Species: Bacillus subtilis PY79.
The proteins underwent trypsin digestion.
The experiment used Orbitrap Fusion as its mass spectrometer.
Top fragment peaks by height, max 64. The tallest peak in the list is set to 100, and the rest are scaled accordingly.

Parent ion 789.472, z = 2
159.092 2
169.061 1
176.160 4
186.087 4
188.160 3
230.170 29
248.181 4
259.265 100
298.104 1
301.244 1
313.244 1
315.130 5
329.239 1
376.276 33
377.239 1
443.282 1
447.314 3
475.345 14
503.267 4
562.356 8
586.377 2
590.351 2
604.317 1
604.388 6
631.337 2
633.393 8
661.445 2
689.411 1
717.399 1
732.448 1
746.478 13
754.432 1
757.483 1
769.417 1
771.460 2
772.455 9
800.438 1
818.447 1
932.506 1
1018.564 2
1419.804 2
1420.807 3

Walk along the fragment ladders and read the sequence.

The 2+ precursor ion, m/z 789.472, has neutral mass 1576.929 Da.

The y series is read from the C-terminus and starts from water plus a proton (19.018):
y1 376.276: +357.258 = K(+229.16)
y2 447.314: +71.038 = A
y4 661.445: +214.131 = possibly L/I + T
Final y -> MH+: 916.49 = an unread stretch

From a start of one proton (1.007), the b ions read from the N-terminal end:
b(n) 503.267: +502.260 = possibly C(+57.02) + L/I, or S + W, after taking off the terminal +229.16
b(n) 604.317: +101.050 = T
b(n) 717.399: +113.082 = L/I
b(n) 818.447: +101.048 = T
b(n) 1018.564: +200.117 = possibly L/I + S, or T + V
The last b ion falls 541.36 short of MH+ minus water, which corresponds to an unread stretch

From b 818.447, y 661.445 and the neutral mass: 99.05 = V
From b 1018.564, y 661.445 and the neutral mass: 101.07 = T
From b 1018.564, y 447.314 and the neutral mass: 113.07 = L/I

Putting the steps together: <502.260>TLTVTLAK(tmt). This is not a full sequence. Each L may be isoleucine.

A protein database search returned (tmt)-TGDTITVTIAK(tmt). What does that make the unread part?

502.260 = (tmt)-TGD (calculated 502.259)
Whole peptide: calculated 1576.944 Da, measured 1576.929.

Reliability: probable
Peaks accounted for: y1 376.276, y2 447.314, y4 661.445, b3 503.267, b4 604.317, b5 717.399, b6 818.447, b8 1018.564, b6-H2O 800.438, tag ion 230.170